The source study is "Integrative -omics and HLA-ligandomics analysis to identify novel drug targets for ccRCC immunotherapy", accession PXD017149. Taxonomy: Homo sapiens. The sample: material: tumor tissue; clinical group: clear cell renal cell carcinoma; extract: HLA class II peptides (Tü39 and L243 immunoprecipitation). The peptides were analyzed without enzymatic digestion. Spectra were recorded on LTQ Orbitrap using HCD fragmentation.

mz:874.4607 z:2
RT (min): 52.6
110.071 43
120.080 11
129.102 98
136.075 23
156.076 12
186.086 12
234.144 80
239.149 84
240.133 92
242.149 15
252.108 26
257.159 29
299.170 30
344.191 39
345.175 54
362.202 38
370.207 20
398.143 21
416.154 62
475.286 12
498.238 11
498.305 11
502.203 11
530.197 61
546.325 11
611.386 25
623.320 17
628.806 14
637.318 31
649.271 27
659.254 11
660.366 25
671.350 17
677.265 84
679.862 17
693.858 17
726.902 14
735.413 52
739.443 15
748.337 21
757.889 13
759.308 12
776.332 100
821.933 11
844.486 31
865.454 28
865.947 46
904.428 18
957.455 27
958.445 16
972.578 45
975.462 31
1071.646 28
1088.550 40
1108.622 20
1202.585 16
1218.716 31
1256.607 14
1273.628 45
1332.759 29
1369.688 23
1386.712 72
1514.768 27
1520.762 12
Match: YDHNFVKAINAIQKS
Confidence: firm
Other candidates: nothing close
Chemical formula: C79H122N22O23; Calculated mass: 1746.9053 Da; Explained intensity: 79%; Source protein: Dipeptidyl peptidase 1 (CTSC, P53634); Residues: 170-184; Precursor neutral mass: 1746.907 Da; Order not shown by the fragments: Y1-D2
Marked peaks:
110.071 43 "H immonium"
120.080 11 "F immonium"
129.102 98 "unassigned"
136.075 23 "Y immonium"
156.076 12 "unassigned"
186.086 12 "int NA"
234.144 80 "y2"
239.149 84 "unassigned"
240.133 92 "unassigned"
242.149 15 "int IQ"
252.108 26 "int HN"
257.159 29 "int QK"
299.170 30 "int AIN"
344.191 39 "y3-H2O"
345.175 54 "y3-NH3"
362.202 38 "y3"
370.207 20 "int AINA"
398.143 21 "b3-H2O"
416.154 62 "b3"
475.286 12 "y4"
498.238 11 "unassigned"
498.305 11 "unassigned"
502.203 11 "a4"
530.197 61 "b4"
546.325 11 "y5"
611.386 25 "unassigned"
623.320 17 "unassigned"
628.806 14 "b11-NH3++"
637.318 31 "b11++"
649.271 27 "a5"
659.254 11 "b5-H2O"
660.366 25 "y6"
671.350 17 "unassigned"
677.265 84 "b5"
679.862 17 "unassigned"
693.858 17 "b12++"
726.902 14 "y13-NH3++"
735.413 52 "y13++"
739.443 15 "unassigned"
748.337 21 "a6"
757.889 13 "b13++"
759.308 12 "b6-NH3"
776.332 100 "b6"
821.933 11 "b14++"
844.486 31 "y8"
865.454 28 "p-H2O++"
865.947 46 "p-NH3++"
904.428 18 "b7"
957.455 27 "b8-H2O"
958.445 16 "b8-NH3"
972.578 45 "y9"
975.462 31 "b8"
1071.646 28 "y10"
1088.550 40 "b9"
1108.622 20 "unassigned"
1202.585 16 "b10"
1218.716 31 "y11"
1256.607 14 "b11-NH3"
1273.628 45 "b11"
1332.759 29 "y12"
1369.688 23 "b12-NH3"
1386.712 72 "b12"
1514.768 27 "b13"
1520.762 12 "unassigned"